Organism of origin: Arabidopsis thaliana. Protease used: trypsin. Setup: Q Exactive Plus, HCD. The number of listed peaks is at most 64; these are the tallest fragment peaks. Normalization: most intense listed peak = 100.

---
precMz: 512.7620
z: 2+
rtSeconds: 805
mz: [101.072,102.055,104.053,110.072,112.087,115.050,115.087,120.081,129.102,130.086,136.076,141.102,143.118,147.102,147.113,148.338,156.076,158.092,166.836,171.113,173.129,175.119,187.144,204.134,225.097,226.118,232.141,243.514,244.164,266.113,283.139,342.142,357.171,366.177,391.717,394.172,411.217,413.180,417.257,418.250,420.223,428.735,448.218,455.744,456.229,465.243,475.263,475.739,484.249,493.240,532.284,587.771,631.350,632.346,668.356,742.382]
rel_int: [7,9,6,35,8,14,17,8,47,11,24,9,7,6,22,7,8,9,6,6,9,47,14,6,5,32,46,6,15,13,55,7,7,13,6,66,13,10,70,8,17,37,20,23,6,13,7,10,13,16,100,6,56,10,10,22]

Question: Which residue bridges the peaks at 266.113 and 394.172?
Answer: The peaks are 128.059 apart, matching glutamine (Q) with residue mass 128.059.

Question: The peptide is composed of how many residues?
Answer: Number of residues: 8.

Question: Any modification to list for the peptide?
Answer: Affirmative: cyclisation to pyroglutamate on the N-terminus and a diglycine remnant of ubiquitin on K7.

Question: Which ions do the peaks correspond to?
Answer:
ion	m/z
y1 +R	175.119
y2 +K[GG]	417.257
y3 +D	532.284
y4 +V	631.350
y6^2 +PQ	428.735
b3 +[Gln->pyro-Glu]-QGP	266.113
b4 +Q	394.172
b5 +V	493.240
y1-NH3	158.092
y5-NH3	742.382
y6-NH3^2	420.223
a4	366.177
a5	465.243
int(PQ)	226.118
int(GPQ)	283.139
Imm-Q	101.072
Imm-R-NH3	112.087

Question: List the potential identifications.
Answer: [Gln->pyro-Glu]-QGPQVDK[GG]R
Confidence: 0.99
Alternatives: nothing close

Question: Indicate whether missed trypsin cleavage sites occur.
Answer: Count: 0.

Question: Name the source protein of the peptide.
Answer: Aldehyde dehydrogenase family 2 member C4 (ALDH2C4, Q56YU0), residues 341 to 348 (shared; other genes: 1).

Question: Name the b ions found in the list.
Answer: b3, b4 and b5.